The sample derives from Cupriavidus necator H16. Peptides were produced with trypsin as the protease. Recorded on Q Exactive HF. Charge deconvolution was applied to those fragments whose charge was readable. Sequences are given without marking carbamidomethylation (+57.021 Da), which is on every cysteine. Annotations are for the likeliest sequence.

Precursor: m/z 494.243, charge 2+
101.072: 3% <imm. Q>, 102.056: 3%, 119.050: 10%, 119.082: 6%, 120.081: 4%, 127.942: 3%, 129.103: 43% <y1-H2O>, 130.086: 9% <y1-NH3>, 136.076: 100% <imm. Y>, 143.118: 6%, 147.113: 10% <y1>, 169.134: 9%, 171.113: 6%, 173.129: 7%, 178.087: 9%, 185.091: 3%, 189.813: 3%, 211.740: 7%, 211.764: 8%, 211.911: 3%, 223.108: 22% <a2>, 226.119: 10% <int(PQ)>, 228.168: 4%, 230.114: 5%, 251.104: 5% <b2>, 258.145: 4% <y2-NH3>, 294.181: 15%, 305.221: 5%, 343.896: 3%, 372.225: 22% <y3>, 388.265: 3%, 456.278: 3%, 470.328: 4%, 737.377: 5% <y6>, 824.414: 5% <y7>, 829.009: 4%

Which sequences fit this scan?
YSYTTPQK
Chance of being right: 95%

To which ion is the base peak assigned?
m/z 136.076 = imm. Y; the immonium ion of tyrosine.